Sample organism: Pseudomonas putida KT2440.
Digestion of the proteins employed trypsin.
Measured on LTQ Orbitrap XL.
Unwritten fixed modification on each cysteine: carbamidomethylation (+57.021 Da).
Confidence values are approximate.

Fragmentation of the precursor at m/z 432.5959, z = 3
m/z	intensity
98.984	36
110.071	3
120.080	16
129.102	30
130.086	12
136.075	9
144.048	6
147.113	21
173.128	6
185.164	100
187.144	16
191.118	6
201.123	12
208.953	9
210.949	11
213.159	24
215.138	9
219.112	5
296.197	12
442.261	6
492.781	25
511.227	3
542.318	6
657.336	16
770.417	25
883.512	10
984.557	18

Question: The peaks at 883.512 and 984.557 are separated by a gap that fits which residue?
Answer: Delta = 101.045; match: threonine (T) (residue mass 101.048).

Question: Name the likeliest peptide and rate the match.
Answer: {"VLVTLLHEMIK": "99%"}

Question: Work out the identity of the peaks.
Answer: [(110.07, "immonium H"), (129.10, "y1-H2O"), (130.09, "y1-NH3"), (147.11, "y1"), (173.13, "int(VT-CO)"), (185.16, "a2"), (187.14, "int(TL-CO)"), (201.12, "int(VT)"), (213.16, "b2"), (215.14, "int(TL)"), (442.26, "y7(2+)"), (492.78, "y8(2+)"), (542.32, "y9(2+)"), (657.34, "y5"), (770.42, "y6"), (883.51, "y7"), (984.56, "y8")]

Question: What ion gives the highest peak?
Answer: Assignment for m/z 185.164: a2, i.e. the first 2 residues (VL), charge 1+, minus CO.

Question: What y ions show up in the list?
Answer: y1, y5, y6, y7, y8 and y9.

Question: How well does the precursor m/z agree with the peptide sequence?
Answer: Taking 432.5967 as the calculated m/z, the error equals -1.9 ppm.

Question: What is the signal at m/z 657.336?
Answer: The signal at m/z 657.336 corresponds to y5, namely the last 5 residues (HEMIK), charge 1+.